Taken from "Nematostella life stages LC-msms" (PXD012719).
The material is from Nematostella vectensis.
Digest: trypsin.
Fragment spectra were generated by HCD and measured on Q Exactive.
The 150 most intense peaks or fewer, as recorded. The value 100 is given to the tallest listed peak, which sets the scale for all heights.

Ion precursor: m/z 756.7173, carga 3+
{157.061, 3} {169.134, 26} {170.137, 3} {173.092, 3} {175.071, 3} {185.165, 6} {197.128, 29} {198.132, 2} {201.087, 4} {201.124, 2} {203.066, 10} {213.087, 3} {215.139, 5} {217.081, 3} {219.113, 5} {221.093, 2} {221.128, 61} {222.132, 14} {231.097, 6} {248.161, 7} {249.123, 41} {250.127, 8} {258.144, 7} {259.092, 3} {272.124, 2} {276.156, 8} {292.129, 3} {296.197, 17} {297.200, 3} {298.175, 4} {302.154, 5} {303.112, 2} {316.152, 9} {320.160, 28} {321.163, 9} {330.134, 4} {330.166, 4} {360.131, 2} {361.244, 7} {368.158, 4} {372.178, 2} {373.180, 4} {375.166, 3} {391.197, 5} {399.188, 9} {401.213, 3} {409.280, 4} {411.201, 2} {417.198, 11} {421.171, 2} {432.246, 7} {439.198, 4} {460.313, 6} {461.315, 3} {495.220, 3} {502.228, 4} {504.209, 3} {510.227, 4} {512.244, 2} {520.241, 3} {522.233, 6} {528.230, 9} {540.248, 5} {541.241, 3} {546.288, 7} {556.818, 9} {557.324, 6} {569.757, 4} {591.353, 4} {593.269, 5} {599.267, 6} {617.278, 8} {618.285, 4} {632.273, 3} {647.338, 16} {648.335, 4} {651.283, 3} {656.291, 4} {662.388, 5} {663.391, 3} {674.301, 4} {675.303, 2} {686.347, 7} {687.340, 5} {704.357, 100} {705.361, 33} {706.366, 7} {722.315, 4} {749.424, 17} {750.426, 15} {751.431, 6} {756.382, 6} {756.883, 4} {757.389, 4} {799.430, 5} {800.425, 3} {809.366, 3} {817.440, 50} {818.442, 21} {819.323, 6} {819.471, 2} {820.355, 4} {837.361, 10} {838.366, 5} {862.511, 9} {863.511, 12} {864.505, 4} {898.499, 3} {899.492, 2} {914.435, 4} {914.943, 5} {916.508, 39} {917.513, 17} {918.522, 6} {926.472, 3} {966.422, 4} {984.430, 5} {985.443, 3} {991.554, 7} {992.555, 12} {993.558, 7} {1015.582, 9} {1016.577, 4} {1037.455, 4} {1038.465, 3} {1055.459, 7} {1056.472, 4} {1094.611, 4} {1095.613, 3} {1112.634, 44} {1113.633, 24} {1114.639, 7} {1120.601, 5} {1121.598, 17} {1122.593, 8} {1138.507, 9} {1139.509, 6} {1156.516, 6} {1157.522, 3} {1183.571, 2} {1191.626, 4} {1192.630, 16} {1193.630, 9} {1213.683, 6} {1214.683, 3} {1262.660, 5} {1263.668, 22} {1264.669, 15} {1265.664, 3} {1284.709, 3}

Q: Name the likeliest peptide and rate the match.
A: SDLTEAGYFATPVVLGTNGVEK
Chance of being right: 99%

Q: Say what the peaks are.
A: internal PV-CO (169.134), internal PV-CO M+1 (170.137), internal AT (173.092), a(2)+ (175.071), internal PV (197.128), internal PV M+1 (198.132), internal EA (201.087), b(2)+ (203.066), internal TE-H2O (213.087), internal LT (215.139), internal FA (219.113), internal GY (221.093), internal TE (231.097), y(2)-H2O+ (258.144), y(2)+ (276.156), internal AGY (292.129), internal PVV (296.197), internal PVV M+1 (297.200), internal TPV (298.175), b(3)+ (316.152), internal DLT (330.166), internal GYF (368.158), b(4)-H2O+ (399.188), internal PVVL (409.280), b(4)+ (417.198), internal EAGY (421.171), y(4)+ (432.246), internal AGYF (439.198), b(5)-H2O+ (528.230), y(5)+ (546.288), y(11)++ (556.818), y(11)++ M+1 (557.324), b(6)-H2O+ (599.267), b(6)+ (617.278), b(6)+ M+1 (618.285), y(6)+ (647.338), b(7)-H2O+ (656.291), b(7)+ (674.301), b(7)+ M+1 (675.303), y(7)-H2O+ (686.347), y(7)-NH3+ (687.340), y(7)+ (704.357), y(7)+ M+1 (705.361), y(7)+ M+2 (706.366), y(8)-H2O+ (799.430), a(8)+ (809.366), y(8)+ (817.440), y(8)+ M+1 (818.442), b(8)+ (837.361), b(8)+ M+1 (838.366), y(9)-H2O+ (898.499), y(9)+ (916.508), y(9)+ M+1 (917.513), y(9)+ M+2 (918.522), y(18)++ (926.472), b(9)-H2O+ (966.422), b(9)+ (984.430), y(10)+ (1015.582), y(10)+ M+1 (1016.577), b(10)-H2O+ (1037.455), b(10)-H2O+ M+1 (1038.465), b(10)+ (1055.459), y(11)-H2O+ (1094.611), y(11)-H2O+ M+1 (1095.613), y(11)+ (1112.634), y(11)+ M+1 (1113.633), y(11)+ M+2 (1114.639), b(11)-H2O+ (1138.507), b(11)-H2O+ M+1 (1139.509), b(11)+ (1156.516), b(11)+ M+1 (1157.522), y(12)+ (1213.683), y(12)+ M+1 (1214.683), y(13)+ (1284.709)
Further peaks fit a co-eluting peptide: TFAAEEISAMVLTK (2+), giving y(2)+ (248.161), b(2)+ (249.123), b(3)+ (320.160), y(3)+ (361.244), b(4)+ (391.197), y(4)+ (460.313), b(5)+ (520.241), y(5)+ (591.353), y(6)+ (662.388), y(7)+ (749.424), y(8)+ (862.511), y(9)+ (991.554), y(11)+ (1191.626), y(12)+ (1262.660)